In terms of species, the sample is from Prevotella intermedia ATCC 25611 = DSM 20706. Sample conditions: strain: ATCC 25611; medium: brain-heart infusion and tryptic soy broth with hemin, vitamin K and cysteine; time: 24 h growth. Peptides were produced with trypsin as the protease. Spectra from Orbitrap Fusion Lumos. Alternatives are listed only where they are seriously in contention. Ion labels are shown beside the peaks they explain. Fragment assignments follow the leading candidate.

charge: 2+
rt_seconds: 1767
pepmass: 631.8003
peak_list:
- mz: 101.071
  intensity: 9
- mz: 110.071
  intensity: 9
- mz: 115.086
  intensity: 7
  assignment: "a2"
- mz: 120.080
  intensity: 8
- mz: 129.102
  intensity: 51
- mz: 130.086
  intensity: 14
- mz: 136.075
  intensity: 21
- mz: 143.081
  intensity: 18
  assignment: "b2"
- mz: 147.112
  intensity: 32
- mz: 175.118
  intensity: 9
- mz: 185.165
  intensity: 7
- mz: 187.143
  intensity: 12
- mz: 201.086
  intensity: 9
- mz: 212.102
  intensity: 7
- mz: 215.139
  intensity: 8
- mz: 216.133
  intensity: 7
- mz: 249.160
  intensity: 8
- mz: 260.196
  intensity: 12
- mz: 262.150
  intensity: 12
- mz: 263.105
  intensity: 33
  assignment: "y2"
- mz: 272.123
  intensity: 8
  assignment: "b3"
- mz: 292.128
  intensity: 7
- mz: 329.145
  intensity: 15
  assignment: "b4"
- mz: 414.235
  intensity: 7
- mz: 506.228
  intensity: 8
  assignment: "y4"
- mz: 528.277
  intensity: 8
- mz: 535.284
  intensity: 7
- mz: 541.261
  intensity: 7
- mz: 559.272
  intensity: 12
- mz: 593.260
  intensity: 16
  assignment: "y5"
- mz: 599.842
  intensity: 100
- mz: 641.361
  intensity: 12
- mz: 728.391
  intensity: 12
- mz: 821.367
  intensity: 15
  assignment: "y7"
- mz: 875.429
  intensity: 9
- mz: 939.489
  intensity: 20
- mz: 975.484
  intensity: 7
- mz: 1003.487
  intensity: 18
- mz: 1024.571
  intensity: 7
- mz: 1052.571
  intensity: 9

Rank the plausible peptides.
  AAEGIDLSKDPM(ox) (high)
  AAEGIDLSKDP(ox)M (very low)
Too few site-determining ions to place the modification firmly.

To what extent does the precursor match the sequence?
The calculated m/z is 631.8003, so the error is 0.0 ppm.

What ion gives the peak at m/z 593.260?
The ion observed at m/z 593.260 is y5. It represents the last 5 residues (SKDPM), charge 1+.

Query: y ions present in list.
y2, y4, y5 and y7.